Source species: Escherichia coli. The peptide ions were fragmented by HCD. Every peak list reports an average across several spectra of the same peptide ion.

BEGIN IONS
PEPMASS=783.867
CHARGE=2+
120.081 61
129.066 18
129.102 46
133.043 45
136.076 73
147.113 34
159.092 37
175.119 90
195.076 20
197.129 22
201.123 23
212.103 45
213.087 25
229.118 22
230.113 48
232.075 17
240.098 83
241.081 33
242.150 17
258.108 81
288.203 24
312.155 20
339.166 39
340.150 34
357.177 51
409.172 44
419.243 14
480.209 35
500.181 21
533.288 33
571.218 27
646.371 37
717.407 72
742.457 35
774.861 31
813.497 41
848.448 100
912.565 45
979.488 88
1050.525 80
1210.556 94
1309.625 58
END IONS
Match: QEVC(+57.02)AMMALNMLR (firm)
Modifications: carbamidomethylation on C4 | Elemental formula: C63H111N19O19S4 | Calculated mass: 1565.7186 Da | Intensity explained: 67% | Protein: NMN amidohydrolase-like protein YfaY (yfaY, P77808) | Location: 363-375 | Stretches of unproven order: Q1-E2
Labelled peaks: [(133.043, "immonium C(cam)"), (175.119, "y(1)"), (201.123, "internal EV-CO"), (229.118, "internal EV"), (230.113, "a(2)"), (232.075, "internal C(+57.02)A"), (240.098, "b(2)-H2O"), (241.081, "b(2)-NH3"), (258.108, "b(2)"), (288.203, "y(2)"), (339.166, "b(3)-H2O"), (340.150, "b(3)-NH3"), (357.177, "b(3)"), (419.243, "y(3)"), (500.181, "b(4)-NH3"), (533.288, "y(4)"), (571.218, "b(5)-NH3"), (646.371, "y(5)"), (717.407, "y(6)"), (774.861, "prec-H2O++"), (848.448, "y(7)"), (979.488, "y(8)"), (1050.525, "y(9)"), (1210.556, "y(10)"), (1309.625, "y(11)")]